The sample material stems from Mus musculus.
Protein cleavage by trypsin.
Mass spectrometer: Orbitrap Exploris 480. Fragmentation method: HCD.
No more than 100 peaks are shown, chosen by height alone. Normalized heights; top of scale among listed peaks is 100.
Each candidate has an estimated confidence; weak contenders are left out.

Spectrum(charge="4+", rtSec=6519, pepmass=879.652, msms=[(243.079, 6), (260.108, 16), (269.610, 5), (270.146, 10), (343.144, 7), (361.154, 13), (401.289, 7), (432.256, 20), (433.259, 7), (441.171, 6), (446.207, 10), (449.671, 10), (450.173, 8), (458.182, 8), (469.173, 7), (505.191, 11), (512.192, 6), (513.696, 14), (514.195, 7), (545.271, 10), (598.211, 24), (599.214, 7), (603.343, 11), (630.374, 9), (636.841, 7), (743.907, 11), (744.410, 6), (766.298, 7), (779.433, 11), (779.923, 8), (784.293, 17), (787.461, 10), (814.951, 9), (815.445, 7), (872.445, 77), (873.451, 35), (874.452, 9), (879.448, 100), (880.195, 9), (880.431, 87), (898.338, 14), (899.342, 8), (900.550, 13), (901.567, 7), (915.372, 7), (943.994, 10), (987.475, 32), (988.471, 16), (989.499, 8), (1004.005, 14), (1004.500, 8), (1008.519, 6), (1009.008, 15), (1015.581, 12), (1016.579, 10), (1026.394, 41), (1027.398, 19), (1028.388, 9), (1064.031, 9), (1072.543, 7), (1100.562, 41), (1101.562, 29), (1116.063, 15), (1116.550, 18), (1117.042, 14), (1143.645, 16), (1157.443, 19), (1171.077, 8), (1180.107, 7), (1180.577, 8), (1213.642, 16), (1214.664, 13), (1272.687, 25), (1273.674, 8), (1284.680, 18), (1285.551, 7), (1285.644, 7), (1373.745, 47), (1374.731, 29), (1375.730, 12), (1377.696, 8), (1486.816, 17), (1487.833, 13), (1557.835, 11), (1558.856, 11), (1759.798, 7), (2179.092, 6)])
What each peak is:
* 432.256 = y3
* 787.461 = y6
* 900.550 = y7
* 1015.581 = y8
* 1143.645 = y9
* 1272.687 = y10
* 636.841 = y10^2
* 1373.745 = y11
* 1486.816 = y12
* 743.907 = y12^2
* 1557.835 = y13
* 779.433 = y13^2
* 814.951 = y14^2
* 943.994 = y16^2
* 1008.519 = y17^2
* 1072.543 = y18^2
* 1116.063 = y19^2
* 1180.107 = y20^2
* 469.173 = b4
* 598.211 = b5
* 784.293 = b6
* 898.338 = b7
* 449.671 = b7^2
* 1026.394 = b8
* 513.696 = b8^2
* 1157.443 = b9
* 1064.031 = y18-NH3^2
* 1171.077 = y20-H2O^2
* 505.191 = b8-NH3^2
* 441.171 = a4
* 260.108 = QM internal
* 433.259 = y3+i
* 450.173 = b7^2+i
* 514.195 = b8^2+i
* 599.214 = b5+i
* 744.410 = y12^2+i
* 899.342 = b7+i
* 1016.579 = y8+i
* 1027.398 = b8+i
Peptide call: DSHEEWNQMQSQEEEAAITEQDLELIKER 99%
Modified residues: none | Monoisotopic mass: 3514.5794 Da | Explained intensity: 39% | Bond coverage: 20 of 28 | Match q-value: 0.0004 | Order not fixed by the main ion series: D1-E4, E24-I26, K27-R29